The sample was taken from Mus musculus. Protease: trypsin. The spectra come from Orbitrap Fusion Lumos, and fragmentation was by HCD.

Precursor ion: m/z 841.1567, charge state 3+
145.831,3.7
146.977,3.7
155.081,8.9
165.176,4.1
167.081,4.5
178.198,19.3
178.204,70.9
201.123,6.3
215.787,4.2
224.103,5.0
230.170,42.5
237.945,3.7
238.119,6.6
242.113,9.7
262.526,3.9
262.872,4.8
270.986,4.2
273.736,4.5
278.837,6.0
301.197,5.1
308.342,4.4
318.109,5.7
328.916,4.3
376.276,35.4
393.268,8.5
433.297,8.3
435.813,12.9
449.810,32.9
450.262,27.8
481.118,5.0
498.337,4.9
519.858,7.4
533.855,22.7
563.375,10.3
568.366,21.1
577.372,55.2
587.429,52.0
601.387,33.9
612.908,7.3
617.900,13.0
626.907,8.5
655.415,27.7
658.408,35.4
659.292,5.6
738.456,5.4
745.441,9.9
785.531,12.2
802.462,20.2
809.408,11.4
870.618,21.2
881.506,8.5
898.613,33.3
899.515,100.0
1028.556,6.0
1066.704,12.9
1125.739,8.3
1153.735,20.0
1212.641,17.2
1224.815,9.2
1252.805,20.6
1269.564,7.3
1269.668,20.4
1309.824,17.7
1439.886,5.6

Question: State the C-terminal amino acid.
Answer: The residue is lysine (K).

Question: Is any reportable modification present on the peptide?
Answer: Yes, report a TMT 6/10/11-plex tag on the N-terminus, a TMT 6/10/11-plex tag on K1 and a TMT 6/10/11-plex tag on K19.

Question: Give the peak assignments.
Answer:
155.08 → GP internal
224.10 → GPS-H2O internal
230.17 → cleaved tag
242.11 → GPS internal
301.20 → y3++
376.28 → y1
393.27 → b3++
449.81 → b4++
450.26 → y7++
498.34 → b5++
533.86 → b6++
568.37 → b7-H2O++
577.37 → b7++
587.43 → b1
601.39 → y3
617.90 → b8-H2O++
626.91 → b8++
655.42 → b9++
658.41 → y4
738.46 → b11-H2O++
745.44 → y5
785.53 → b3
802.46 → y6
870.62 → a4
881.51 → y7-H2O
898.61 → b4
899.52 → y7
1028.56 → y8
1066.70 → b6
1125.74 → a7
1153.74 → b7
1212.64 → y10
1224.82 → a8
1252.81 → b8
1269.67 → y11
1309.82 → b9

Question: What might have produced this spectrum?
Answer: {"(+229.16)-K(+229.16)PTLPASVGPSEPGSGPQK(+229.16)": "99%"}

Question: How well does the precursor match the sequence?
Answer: Theoretical m/z = 841.1580, thus error = -1.5 ppm.

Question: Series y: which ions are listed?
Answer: y1, y3, y4, y5, y6, y7, y8, y10 and y11.

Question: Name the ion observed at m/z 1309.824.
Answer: The m/z 1309.824 peak is b9, meaning the first 9 residues (KPTLPASVG), charge 1+.